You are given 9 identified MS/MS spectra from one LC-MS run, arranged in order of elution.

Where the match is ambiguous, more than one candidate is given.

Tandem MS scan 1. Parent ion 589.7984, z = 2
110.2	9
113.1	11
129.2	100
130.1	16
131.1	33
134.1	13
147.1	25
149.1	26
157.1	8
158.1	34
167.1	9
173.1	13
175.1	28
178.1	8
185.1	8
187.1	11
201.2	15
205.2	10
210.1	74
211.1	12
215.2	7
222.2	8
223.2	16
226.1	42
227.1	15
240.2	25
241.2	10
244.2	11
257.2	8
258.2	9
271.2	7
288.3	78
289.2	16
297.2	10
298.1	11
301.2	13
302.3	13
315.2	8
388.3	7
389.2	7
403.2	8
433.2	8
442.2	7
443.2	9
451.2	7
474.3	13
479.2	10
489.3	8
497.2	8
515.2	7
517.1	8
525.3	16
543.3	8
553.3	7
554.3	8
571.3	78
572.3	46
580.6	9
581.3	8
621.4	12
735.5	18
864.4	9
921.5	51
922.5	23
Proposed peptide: EKGENFADLR
Posterior probability: 0.99
PTMs: none
Calculated monoisotopic mass: 1177.5728 Da
Precursor error: +8.1 ppm
Matched intensity: 27%
Backbone bonds with an ion: 8 of 9
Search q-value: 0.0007
Taxon: Trypanosoma brucei
Peaks accounted for: 157.1 is y(1)-H2O, 175.1 is y(1), 240.2 is b(2)-H2O, 258.2 is b(2), 271.2 is y(2)-NH3, 288.3 is y(2), 297.2 is b(3)-H2O, 298.1 is b(3)-NH3, 315.2 is b(3), 403.2 is y(3), 474.3 is y(4), 621.4 is y(5), 735.5 is y(6), 864.4 is y(7), 921.5 is y(8), 922.5 is y(8) iso1

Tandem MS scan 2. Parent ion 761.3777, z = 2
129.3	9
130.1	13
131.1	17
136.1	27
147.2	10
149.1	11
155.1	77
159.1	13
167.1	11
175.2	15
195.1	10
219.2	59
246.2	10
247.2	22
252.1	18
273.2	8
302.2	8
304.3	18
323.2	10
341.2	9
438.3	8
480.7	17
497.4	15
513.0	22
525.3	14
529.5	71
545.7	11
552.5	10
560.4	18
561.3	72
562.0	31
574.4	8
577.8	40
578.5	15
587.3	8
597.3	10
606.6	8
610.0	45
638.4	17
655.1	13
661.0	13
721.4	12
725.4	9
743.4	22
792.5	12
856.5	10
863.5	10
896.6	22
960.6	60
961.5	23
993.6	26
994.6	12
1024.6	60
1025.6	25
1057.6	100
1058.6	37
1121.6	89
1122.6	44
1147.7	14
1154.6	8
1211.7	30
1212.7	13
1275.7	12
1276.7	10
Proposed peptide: FVGPPPAAM[+15.9949]LSM[+15.9949]GSK
Posterior probability: 0.99
PTMs: oxidation on M9 and oxidation on M12
Calculated monoisotopic mass: 1520.7367 Da
Precursor error: +2.7 ppm
Matched intensity: 38%
Backbone bonds with an ion: 9 of 14
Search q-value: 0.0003
Taxon: Trypanosoma brucei
Peaks accounted for: 129.3 is y(1)-H2O, 130.1 is y(1)-NH3, 147.2 is y(1), 219.2 is a(2), 247.2 is b(2), 273.2 is y(3)-H2O, 304.3 is b(3), 438.3 is y(4), 513.0 is y(10) 2+, 525.3 is y(5), 561.3 is y(11) 2+, 610.0 is y(12) 2+, 638.4 is y(6), 856.5 is y(8), 1024.6 is y(10), 1025.6 is y(10) iso1, 1121.6 is y(11), 1122.6 is y(11) iso1, 1275.7 is y(13), 1276.7 is y(13) iso1

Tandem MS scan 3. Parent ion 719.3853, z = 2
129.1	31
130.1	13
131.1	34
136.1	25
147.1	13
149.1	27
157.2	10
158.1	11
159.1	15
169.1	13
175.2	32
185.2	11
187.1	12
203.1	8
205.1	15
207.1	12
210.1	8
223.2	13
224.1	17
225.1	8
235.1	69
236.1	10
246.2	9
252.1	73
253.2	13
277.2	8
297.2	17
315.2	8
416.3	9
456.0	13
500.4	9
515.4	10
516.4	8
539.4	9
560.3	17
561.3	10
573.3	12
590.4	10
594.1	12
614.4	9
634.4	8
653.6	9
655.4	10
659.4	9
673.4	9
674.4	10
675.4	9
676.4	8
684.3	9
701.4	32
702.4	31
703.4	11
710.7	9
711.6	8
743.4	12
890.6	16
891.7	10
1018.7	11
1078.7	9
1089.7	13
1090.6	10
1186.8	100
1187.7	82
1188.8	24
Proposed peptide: NHPAQFEVVQLR
Posterior probability: 0.99
PTMs: none
Calculated monoisotopic mass: 1436.7524 Da
Precursor error: +2.5 ppm
Matched intensity: 46%
Backbone bonds with an ion: 9 of 11
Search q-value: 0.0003
Taxon: Trypanosoma brucei
Peaks accounted for: 157.2 is y(1)-H2O, 158.1 is y(1)-NH3, 175.2 is y(1), 224.1 is a(2), 235.1 is b(2)-NH3, 252.1 is b(2), 416.3 is y(3), 515.4 is y(4), 594.1 is y(10) 2+, 614.4 is y(5), 710.7 is p-H2O 2+, 743.4 is y(6), 890.6 is y(7), 891.7 is y(7) iso1, 1018.7 is y(8), 1089.7 is y(9), 1090.6 is y(9) iso1, 1186.8 is y(10), 1187.7 is y(10) iso1

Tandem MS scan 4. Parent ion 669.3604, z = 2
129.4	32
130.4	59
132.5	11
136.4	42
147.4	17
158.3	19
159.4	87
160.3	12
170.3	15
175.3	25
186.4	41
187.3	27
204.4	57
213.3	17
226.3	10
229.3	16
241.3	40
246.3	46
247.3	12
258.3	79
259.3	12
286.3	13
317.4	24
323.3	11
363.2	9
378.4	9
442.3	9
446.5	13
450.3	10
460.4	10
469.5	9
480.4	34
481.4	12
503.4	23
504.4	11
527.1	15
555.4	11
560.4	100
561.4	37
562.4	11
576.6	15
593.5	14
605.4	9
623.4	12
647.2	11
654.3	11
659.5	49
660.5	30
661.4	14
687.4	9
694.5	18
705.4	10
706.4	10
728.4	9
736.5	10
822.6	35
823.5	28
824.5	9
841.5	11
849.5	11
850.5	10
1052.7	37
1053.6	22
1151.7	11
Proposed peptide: WVDDKTIYLGK
Posterior probability: 0.99
PTMs: none
Calculated monoisotopic mass: 1336.7027 Da
Precursor error: +2.6 ppm
Matched intensity: 33%
Backbone bonds with an ion: 10 of 10
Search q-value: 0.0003
Taxon: Trypanosoma brucei
Peaks accounted for: 136.4 is imm Y, 147.4 is y(1), 204.4 is y(2), 258.3 is a(2), 286.3 is b(2), 317.4 is y(3), 469.5 is y(8) 2+, 480.4 is y(4), 481.4 is y(4) iso1, 527.1 is y(9) 2+, 576.6 is y(10) 2+, 593.5 is y(5), 694.5 is y(6), 728.4 is b(6)-NH3, 822.6 is y(7), 841.5 is b(7)-NH3, 1052.7 is y(9), 1053.6 is y(9) iso1, 1151.7 is y(10)

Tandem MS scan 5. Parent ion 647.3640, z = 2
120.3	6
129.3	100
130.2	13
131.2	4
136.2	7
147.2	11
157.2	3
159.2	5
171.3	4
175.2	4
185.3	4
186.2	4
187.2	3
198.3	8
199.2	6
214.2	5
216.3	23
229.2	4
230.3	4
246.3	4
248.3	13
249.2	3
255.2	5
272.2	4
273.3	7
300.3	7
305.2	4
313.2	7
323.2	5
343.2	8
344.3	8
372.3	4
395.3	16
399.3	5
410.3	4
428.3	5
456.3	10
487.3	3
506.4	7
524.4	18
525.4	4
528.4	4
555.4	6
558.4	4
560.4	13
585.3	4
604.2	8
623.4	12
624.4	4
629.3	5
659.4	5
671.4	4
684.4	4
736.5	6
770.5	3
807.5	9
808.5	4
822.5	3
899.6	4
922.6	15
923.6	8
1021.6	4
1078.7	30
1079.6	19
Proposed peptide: SKGVDALVEFTK
Posterior probability: 0.90
PTMs: none
Calculated monoisotopic mass: 1292.6976 Da
Precursor error: +12.2 ppm
Matched intensity: 66%
Backbone bonds with an ion: 10 of 11
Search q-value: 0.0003
Peaks accounted for: 120.3 is imm F, 129.3 is y(1)-H2O, 147.2 is y(1), 198.3 is b(2)-H2O, 216.3 is b(2), 230.3 is y(2)-H2O, 248.3 is y(2), 255.2 is b(3)-H2O, 273.3 is b(3), 344.3 is a(4), 372.3 is b(4), 395.3 is y(3), 487.3 is b(5), 506.4 is y(4)-H2O, 524.4 is y(4), 525.4 is y(4) iso1, 558.4 is b(6), 623.4 is y(5), 624.4 is y(5) iso1, 671.4 is b(7), 736.5 is y(6), 770.5 is b(8), 807.5 is y(7), 808.5 is y(7) iso1, 899.6 is b(9), 922.6 is y(8), 923.6 is y(8) iso1, 1021.6 is y(9), 1078.7 is y(10), 1079.6 is y(10) iso1

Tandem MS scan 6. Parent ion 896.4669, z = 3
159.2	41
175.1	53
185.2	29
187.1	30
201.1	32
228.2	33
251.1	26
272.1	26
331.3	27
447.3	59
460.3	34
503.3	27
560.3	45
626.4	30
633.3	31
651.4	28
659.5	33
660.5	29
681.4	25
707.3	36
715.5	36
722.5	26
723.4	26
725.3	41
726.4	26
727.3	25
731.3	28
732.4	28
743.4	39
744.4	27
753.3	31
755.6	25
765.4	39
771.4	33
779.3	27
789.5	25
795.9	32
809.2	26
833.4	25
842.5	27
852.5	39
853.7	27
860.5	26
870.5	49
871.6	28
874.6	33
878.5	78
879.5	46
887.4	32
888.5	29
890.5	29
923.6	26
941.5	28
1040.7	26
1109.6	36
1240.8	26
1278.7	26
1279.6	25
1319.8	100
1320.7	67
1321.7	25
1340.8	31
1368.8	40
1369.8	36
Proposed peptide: IRDVTGLDAVSLQPNSGAQGEYAGLR
Posterior probability: 0.90
PTMs: none
Calculated monoisotopic mass: 2686.3675 Da
Precursor error: +4.2 ppm
Matched intensity: 37%
Backbone bonds with an ion: 9 of 25
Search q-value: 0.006
Taxon: Trypanosoma brucei
Peaks accounted for: 175.1 is y(1), 447.3 is y(8) 2+, 651.4 is y(13)-H2O 2+, 755.6 is b(7), 765.4 is y(7), 842.5 is a(8), 852.5 is b(8)-H2O, 853.7 is b(8)-H2O iso1, 870.5 is b(8), 871.6 is b(8) iso1, 890.5 is p-H2O 3+, 923.6 is b(9)-H2O, 941.5 is b(9), 1040.7 is b(10), 1109.6 is b(11)-H2O, 1240.8 is b(12), 1278.7 is y(25)-H2O 2+, 1319.8 is y(13), 1320.7 is y(13) iso1, 1368.8 is b(13), 1369.8 is b(13) iso1

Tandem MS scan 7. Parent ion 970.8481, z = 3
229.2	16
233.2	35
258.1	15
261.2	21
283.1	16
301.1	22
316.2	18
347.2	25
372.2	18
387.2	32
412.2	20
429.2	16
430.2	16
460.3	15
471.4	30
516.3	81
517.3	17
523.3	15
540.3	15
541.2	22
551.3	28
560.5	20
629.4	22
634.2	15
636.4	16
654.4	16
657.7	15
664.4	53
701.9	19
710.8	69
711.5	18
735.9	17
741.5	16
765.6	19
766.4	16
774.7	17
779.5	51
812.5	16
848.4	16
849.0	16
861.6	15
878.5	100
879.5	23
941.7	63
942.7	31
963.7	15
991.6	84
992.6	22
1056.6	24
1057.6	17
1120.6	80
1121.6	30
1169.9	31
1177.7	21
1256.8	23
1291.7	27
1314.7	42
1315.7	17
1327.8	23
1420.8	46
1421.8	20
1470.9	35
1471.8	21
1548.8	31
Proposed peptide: AFQLLHSETATDVGIASIDPSKLPGQSK
Posterior probability: 0.99
PTMs: none
Calculated monoisotopic mass: 2909.5135 Da
Precursor error: +3.1 ppm
Matched intensity: 33%
Backbone bonds with an ion: 10 of 27
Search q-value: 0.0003
Taxon: Trypanosoma brucei
Peaks accounted for: 347.2 is b(3), 460.3 is b(4), 471.4 is y(9) 2+, 516.3 is y(5), 517.3 is y(5) iso1, 629.4 is y(6), 664.4 is y(13) 2+, 735.9 is b(14) 2+, 779.5 is b(7)-H2O, 941.7 is y(9), 1056.6 is y(10), 1169.9 is y(11) or y(23) 2+, 1256.8 is y(12), 1314.7 is b(12), 1315.7 is b(12) iso1, 1327.8 is y(13), 1470.9 is b(14), 1471.8 is b(14) iso1

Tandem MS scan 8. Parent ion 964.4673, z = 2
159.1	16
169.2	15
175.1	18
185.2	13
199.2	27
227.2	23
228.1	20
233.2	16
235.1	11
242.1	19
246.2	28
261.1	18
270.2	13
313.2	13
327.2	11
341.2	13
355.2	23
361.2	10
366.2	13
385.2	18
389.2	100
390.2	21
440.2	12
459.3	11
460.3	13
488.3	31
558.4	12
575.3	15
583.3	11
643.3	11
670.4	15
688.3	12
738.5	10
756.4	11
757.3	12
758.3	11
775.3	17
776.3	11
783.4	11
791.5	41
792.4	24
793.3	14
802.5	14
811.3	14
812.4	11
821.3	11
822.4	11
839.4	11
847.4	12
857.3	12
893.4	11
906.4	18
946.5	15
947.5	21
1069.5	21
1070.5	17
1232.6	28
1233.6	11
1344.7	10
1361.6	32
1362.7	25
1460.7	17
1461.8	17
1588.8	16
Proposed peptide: ILLGAVEYYDGQMNDAR
Posterior probability: 0.99
PTMs: none
Calculated monoisotopic mass: 1926.9146 Da
Precursor error: +2.8 ppm
Matched intensity: 33%
Backbone bonds with an ion: 11 of 16
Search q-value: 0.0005
Taxon: Trypanosoma brucei
Peaks accounted for: 175.1 is y(1), 199.2 is a(2), 227.2 is b(2), 246.2 is y(2), 361.2 is y(3), 791.5 is y(7), 792.4 is y(7) iso1, 906.4 is y(8), 1069.5 is y(9), 1070.5 is y(9) iso1, 1232.6 is y(10), 1233.6 is y(10) iso1, 1361.6 is y(11), 1362.7 is y(11) iso1, 1460.7 is y(12), 1461.8 is y(12) iso1, 1588.8 is y(14)

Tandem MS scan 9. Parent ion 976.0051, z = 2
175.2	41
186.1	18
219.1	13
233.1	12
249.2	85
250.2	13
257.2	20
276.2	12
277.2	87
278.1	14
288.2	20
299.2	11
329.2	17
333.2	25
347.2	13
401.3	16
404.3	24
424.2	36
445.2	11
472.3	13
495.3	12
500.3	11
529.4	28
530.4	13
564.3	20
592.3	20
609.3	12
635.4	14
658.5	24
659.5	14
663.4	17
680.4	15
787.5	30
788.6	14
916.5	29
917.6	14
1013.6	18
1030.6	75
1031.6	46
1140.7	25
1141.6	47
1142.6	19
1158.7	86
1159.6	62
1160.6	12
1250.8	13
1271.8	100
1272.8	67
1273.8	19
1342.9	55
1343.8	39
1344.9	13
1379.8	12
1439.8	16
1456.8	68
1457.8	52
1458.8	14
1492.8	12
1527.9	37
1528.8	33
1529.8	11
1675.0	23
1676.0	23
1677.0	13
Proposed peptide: YLFANALQNEEEQLIR
Posterior probability: 0.99
PTMs: none
Calculated monoisotopic mass: 1949.9847 Da
Precursor error: +5.6 ppm
Matched intensity: 78%
Backbone bonds with an ion: 14 of 15
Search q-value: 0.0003
Peaks accounted for: 175.2 is y(1), 249.2 is a(2), 277.2 is b(2), 288.2 is y(2), 401.3 is y(3), 424.2 is b(3), 495.3 is b(4), 529.4 is y(4), 530.4 is y(4) iso1, 592.3 is b(5)-NH3, 609.3 is b(5), 658.5 is y(5), 663.4 is b(6)-NH3, 680.4 is b(6), 787.5 is y(6), 788.6 is y(6) iso1, 916.5 is y(7), 917.6 is y(7) iso1, 1013.6 is y(8)-NH3, 1030.6 is y(8), 1031.6 is y(8) iso1, 1140.7 is y(9)-H2O, 1141.6 is y(9)-NH3, 1142.6 is y(9)-NH3 iso1, 1158.7 is y(9), 1159.6 is y(9) iso1, 1271.8 is y(10), 1272.8 is y(10) iso1, 1342.9 is y(11), 1343.8 is y(11) iso1, 1439.8 is y(12)-NH3, 1456.8 is y(12), 1457.8 is y(12) iso1, 1527.9 is y(13), 1528.8 is y(13) iso1, 1675.0 is y(14), 1676.0 is y(14) iso1

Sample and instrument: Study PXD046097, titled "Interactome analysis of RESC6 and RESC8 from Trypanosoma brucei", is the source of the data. organism=Trypanosoma brucei. Sample details: strain: procyclic form 29-13; material: mitochondrial extract; extract: streptavidin pulldown of biotinylated proteins; genotype: RESC6-TurboID, RESC14 RNAi. Digestion of the proteins employed trypsin. MS instrument: Orbitrap Fusion Lumos | fragmentation: HCD. Fragments were measured at unit resolution, so match them within 0.5 m/z.